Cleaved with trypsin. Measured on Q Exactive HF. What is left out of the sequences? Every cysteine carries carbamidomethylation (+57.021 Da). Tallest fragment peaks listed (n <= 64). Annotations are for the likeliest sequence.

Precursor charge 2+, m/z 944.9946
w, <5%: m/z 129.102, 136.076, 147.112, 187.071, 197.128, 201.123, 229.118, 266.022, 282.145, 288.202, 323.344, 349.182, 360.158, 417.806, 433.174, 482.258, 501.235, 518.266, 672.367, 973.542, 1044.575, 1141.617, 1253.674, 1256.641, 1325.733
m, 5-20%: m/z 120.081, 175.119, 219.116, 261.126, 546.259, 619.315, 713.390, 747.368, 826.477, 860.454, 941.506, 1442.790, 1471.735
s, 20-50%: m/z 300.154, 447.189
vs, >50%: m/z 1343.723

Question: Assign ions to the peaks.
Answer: 175.119 -> y1 +R, 349.182 -> y3 +SS, 619.315 -> y6 +GNV, 747.368 -> y7 +Q, 860.454 -> y8 +L, 973.542 -> y9 +L, 1044.575 -> y10 +A, 1343.723 -> y13 +PTT, 672.367 -> y13^2+, 1442.790 -> y14 +V, 187.071 -> b2 +DA, 300.154 -> b3 +L, 447.189 -> b4 +M[Oxidation], 546.259 -> b5 +V, 713.390 -> y14-NH3^2+, 282.145 -> b3-H2O, 482.258 -> b5-CH4SO, 518.266 -> a5, 197.128 -> int. VP, 261.126 -> int. LM[Oxidation]

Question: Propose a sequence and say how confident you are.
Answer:
- DALM[Oxidation]VPTTALLQGNVSSR (confident, 99%)